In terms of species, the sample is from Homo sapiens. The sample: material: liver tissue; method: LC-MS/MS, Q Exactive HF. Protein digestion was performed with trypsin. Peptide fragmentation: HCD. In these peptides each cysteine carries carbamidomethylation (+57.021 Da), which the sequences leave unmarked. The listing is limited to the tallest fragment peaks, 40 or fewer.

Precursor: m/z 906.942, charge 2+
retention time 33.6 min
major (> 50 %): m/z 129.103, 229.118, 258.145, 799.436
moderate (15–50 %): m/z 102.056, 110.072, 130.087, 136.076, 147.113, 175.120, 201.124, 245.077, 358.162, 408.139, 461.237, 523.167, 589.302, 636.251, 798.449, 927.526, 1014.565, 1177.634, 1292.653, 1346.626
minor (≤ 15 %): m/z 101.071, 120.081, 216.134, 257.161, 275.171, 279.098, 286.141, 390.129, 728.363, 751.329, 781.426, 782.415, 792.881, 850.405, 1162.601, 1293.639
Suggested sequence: IDEYDYSKPIQGQ(deam)QK (good, 90%)
Molecular formula: C80H121N19O29
Bond coverage: 12 of 14
Residues the ladder does not order: P9-I10, G12-Q13
Ions assigned: 147.113 y(1)+; 275.171 y(2)+; 461.237 y(4)+; 589.302 y(5)+; 799.436 y(7)+; 927.526 y(8)+; 1014.565 y(9)+; 1177.634 y(10)+; 1292.653 y(11)+; 728.363 y(12)++; 792.881 y(13)++; 850.405 y(14)++; 229.118 b(2)+; 358.162 b(3)+; 636.251 b(5)+; 129.103 y(1)-H2O+; 130.087 y(1)-NH3+; 257.161 y(2)-H2O+; 258.145 y(2)-NH3+; 782.415 y(7)-NH3+; 201.124 a(2)+; 216.134 internal SK; 245.077 internal DE; 279.098 internal YD; 390.129 internal DEY-H2O; 408.139 internal DEY; 523.167 internal DEYD; 101.071 imm. Q; 102.056 imm. E; 136.076 imm. Y